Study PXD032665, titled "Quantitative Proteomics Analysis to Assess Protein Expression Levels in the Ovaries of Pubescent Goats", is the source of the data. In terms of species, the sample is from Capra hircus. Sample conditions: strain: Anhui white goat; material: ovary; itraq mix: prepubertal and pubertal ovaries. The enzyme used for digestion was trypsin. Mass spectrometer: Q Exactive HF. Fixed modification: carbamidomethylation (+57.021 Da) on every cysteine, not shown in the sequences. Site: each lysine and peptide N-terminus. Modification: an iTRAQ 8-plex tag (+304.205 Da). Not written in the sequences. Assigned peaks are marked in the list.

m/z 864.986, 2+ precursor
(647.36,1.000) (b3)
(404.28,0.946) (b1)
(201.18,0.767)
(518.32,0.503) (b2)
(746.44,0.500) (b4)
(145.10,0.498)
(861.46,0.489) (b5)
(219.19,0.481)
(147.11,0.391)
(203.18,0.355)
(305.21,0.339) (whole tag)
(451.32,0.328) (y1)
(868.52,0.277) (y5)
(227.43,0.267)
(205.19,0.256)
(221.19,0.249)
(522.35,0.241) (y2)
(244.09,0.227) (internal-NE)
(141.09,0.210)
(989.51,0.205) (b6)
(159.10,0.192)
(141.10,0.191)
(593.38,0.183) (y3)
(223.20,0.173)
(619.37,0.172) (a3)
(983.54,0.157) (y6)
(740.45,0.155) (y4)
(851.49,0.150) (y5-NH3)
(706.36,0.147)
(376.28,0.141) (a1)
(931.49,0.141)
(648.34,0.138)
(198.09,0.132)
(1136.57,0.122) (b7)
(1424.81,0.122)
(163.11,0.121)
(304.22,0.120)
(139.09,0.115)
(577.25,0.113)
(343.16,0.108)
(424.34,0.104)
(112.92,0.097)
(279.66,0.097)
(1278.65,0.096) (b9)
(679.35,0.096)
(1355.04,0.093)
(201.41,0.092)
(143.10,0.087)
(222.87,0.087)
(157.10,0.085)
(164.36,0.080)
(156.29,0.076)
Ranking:
- VNEVN(deam)QFAAK (prob. 0.99)
Mods: deamidation on N5 | Elemental formula: C63[13C]14H125N19[15N]2O23 | Calculated monoisotopic mass: 1727.9668 Da | Matched intensity: 50% | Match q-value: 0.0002 | Neutral mass: 1727.957 Da | Residues whose order the peaks leave open: none